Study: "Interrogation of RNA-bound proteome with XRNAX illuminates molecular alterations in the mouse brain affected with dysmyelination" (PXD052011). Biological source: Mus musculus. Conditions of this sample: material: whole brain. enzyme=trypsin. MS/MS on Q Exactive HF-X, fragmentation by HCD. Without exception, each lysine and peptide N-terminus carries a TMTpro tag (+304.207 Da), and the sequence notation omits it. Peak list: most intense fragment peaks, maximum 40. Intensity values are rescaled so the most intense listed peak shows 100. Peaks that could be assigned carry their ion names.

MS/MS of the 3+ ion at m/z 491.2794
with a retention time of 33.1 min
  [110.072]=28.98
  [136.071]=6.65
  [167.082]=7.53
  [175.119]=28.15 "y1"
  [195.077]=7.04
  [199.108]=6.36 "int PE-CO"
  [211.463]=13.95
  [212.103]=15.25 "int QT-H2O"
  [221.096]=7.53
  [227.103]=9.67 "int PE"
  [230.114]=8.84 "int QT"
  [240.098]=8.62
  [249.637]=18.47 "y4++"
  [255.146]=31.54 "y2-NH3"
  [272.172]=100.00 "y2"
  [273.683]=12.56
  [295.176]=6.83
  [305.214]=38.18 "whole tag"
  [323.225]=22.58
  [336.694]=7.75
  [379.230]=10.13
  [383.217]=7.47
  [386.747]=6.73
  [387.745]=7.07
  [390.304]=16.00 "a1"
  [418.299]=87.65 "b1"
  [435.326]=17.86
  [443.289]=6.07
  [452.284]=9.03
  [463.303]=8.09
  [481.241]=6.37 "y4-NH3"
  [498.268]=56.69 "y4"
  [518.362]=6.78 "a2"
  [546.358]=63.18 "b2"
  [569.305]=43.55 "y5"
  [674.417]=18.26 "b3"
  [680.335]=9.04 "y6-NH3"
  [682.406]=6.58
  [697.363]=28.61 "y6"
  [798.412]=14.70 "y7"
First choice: LQQTQAPEPR - 0.99
Chemical formula: C57[13C]7H107N17[15N]2O20
Matched intensity: 74%
From protein: Microtubule-associated protein 1A (Map1a, Q9QYR6)
Location: 1441-1450
Protein's organism: Mus musculus
Peptide ends: one end was not made by the enzyme
Residues the ladder does not order: P7-E8